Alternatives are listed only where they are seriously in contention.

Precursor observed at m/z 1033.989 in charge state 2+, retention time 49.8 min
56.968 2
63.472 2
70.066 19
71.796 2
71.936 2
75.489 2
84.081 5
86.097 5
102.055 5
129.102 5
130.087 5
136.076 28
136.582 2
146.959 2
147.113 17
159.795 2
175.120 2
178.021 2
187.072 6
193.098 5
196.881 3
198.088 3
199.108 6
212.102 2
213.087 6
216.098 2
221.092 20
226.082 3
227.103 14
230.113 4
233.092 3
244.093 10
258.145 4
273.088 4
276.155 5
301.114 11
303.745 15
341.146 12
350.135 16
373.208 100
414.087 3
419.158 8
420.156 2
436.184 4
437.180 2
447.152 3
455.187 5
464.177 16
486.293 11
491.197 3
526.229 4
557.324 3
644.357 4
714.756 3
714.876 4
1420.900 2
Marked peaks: 147.11 = y(1)+ +K | 276.16 = y(2)+ +E | 373.21 = y(3)+ +P | 486.29 = y(4)+ +L | 557.32 = y(5)+ +A | 644.36 = y(6)+ +S | 221.09 = b(2)+ +YG | 350.14 = b(3)+ +E | 464.18 = b(4)+ +N | 129.10 = y(1)-H2O+ | 130.09 = y(1)-NH3+ | 258.15 = y(2)-H2O+ | 447.15 = b(4)-NH3+ | 193.10 = a(2)+ | 436.18 = a(4)+ | 187.07 = int GE | 199.11 = int PE-CO | 212.10 = int NP | 213.09 = int PD | 216.10 = int EN-CO | 226.08 = int EN-H2O | 227.10 = int PE | 244.09 = int EN | 301.11 = int GEN | 341.15 = int ENP | 455.19 = int NPDQ | 526.23 = int PDQNA | 70.07 = imm P | 84.08 = imm K-NH3 | 86.10 = imm L/I | 102.06 = imm E | 136.08 = imm Y
Peptide matches:
1. YGENPDQNAAVYTSALPEK (prob. 0.99)
PTMs: none
Elemental formula: C90H135N23O33
Cleavages seen: 9 of 18
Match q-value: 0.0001
Taxon: Fructobacillus tropaeoli
Observed mass: 2065.963 Da
Residues the ladder does not order: Y1-G2, P5-T13

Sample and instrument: The specimen is from Fructobacillus tropaeoli. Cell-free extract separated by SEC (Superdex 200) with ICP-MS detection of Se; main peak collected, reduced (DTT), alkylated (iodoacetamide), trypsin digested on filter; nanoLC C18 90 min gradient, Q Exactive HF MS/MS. Recorded for this sample: strain: CRL 2034; material: cell-free extract; medium: MRSf; time: 24 h growth; extract: size-exclusion chromatography selenium peak fraction, trypsin digest. The proteins had been digested by trypsin. Instrument: Q Exactive HF, HCD.